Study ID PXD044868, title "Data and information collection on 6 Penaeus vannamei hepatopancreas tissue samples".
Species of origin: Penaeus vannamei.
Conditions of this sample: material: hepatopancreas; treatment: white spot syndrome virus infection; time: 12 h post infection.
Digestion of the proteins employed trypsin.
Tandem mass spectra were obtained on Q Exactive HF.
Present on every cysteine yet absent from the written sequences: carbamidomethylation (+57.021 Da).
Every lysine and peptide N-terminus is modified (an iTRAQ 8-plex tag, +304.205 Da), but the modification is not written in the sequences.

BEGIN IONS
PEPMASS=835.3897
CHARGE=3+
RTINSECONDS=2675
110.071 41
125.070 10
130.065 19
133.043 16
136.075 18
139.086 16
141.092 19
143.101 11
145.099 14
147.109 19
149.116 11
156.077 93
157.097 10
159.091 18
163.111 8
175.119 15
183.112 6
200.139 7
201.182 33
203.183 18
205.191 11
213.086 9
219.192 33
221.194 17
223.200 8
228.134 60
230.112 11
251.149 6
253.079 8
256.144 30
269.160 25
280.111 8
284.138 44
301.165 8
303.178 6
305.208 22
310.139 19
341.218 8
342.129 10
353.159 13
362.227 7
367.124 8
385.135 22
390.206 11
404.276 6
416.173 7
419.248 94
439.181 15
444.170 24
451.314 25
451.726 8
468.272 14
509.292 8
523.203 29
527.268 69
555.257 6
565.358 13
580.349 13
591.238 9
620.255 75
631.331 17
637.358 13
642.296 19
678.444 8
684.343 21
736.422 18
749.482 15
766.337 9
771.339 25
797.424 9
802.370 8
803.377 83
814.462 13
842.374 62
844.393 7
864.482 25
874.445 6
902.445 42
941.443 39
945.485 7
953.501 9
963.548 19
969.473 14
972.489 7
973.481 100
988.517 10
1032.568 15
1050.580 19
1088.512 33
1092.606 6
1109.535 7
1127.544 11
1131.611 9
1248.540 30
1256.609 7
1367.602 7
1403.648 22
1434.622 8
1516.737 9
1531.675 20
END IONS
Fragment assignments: 175.12 is y1 +R | 303.18 is y2 +Q | 390.21 is y3 +S | 527.27 is y4 +H | 642.30 is y5 +D | 771.34 is y6 +E | 842.37 is y7 +A | 941.44 is y8 +V | 1088.51 is y9 +F | 1248.54 is y10 +C | 1434.62 is y11 +W | 1531.68 is y12 +P | 766.34 is y12²⁺ | 419.25 is b1 +N | 631.33 is b3 +PD | 803.38 is b5 +GD | 902.45 is b6 +V | 973.48 is b7 +A | 1256.61 is b9 +PW | 385.14 is int(PDGD) | 444.17 is int(PWC) | 591.24 is int(PWCF) | 110.07 is Imm-H | 133.04 is Imm-C(cam) | 159.09 is Imm-W
ID: NPDGDVAPWCFVAEDHSQR (0.99)
Chemical formula: C101[13C]7H158N31[15N]O35S; Error: -0.8 ppm; Bond coverage: 16 of 18; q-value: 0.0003; Order taken from the database: P2-D3, G4-D5